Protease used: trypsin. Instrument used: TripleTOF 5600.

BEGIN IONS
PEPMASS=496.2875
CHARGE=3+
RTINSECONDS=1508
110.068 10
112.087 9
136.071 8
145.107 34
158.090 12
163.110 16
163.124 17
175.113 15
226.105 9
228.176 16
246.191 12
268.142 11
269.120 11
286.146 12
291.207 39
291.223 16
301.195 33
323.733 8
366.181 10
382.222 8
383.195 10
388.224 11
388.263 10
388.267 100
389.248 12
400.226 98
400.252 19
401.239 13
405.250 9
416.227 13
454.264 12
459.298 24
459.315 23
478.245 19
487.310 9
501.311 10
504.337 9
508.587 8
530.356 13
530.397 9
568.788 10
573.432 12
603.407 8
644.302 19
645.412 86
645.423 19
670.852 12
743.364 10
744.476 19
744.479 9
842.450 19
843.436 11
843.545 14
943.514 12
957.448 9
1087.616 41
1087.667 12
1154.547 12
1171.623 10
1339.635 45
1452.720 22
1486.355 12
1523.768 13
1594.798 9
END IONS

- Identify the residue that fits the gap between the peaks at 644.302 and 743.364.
  The two peaks differ by 99.062; this matches valine (V), residue mass 99.068.

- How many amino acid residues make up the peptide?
  10 residues.

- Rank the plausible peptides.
  (itraq4)-IK(itraq4)DVVEDPQR
Est. probability: 99%
Next best: n/a

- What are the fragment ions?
  112.087 immonium R-NH3, 145.107 cleaved tag, 158.090 y1-NH3+, 286.146 y2-NH3+, 383.195 y3-NH3+, 400.226 y3+, 530.397 b2+, 644.302 y5+, 645.412 b3+, 743.364 y6+, 744.479 b4+, 843.545 b5+, 957.448 y8+, 1087.616 b7+

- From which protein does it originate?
  Dihydrolipoyllysine-residue succinyltransferase component of 2-oxoglutarate dehydrogenase complex 1, mitochondrial (At5g55070, Q9FLQ4), residues 450 to 459 (shared; other genes: 4).

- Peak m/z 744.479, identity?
  mz=744.479; ion=b4+; description=the first 4 residues (IKDV), charge 1+

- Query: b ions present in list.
  b2, b3, b4, b5 and b7.